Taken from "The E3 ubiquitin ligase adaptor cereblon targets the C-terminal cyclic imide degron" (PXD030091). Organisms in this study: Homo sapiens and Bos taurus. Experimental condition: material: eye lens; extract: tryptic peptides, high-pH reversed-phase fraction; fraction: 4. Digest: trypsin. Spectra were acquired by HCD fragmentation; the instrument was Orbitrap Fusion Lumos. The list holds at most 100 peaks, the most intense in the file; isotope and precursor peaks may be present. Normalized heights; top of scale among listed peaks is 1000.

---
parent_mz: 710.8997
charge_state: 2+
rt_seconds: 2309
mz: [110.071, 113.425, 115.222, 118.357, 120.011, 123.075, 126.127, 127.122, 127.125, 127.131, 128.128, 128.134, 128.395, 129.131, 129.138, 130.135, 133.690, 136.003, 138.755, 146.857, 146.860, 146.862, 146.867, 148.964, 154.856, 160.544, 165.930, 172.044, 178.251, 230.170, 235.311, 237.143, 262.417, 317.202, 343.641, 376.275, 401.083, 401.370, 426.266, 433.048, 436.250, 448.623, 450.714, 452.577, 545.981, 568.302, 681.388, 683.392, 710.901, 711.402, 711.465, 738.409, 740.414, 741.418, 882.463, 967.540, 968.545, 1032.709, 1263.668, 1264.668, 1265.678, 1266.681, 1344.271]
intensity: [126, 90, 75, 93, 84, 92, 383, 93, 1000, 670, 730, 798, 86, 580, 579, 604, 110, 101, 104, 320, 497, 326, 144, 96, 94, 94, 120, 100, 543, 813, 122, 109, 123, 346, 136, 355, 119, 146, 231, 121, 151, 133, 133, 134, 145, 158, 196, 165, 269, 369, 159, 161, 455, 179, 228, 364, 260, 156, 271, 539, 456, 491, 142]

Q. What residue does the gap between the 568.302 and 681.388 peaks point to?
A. Gap: 113.086 | Match: leucine or isoleucine (L/I) | Residue mass: 113.084

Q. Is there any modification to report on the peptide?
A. Yes. To report: a TMT 6/10/11-plex tag on the N-terminus and a TMT 6/10/11-plex tag on K10.

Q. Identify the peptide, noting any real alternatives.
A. (tmt)-SHGGLGGSYK(tmt)
P(correct): 99%

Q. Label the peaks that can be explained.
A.
ion	m/z
y1	376.275
y4	683.392
y5	740.414
y8	967.540
b1	317.202
b4	568.302
b5	681.388
b6	738.409
b8	882.463
b2-H2O	436.250
a2	426.266
prec++	710.901
H immonium	110.071
whole tag	230.170
tag reporter	126.127
tag reporter	127.122
tag reporter	127.125
tag reporter	127.131
tag reporter	128.128
tag reporter	128.134
tag reporter	129.131
tag reporter	129.138
tag reporter	130.135
prec++ isotope	711.402
y5 isotope	741.418
y8 isotope	968.545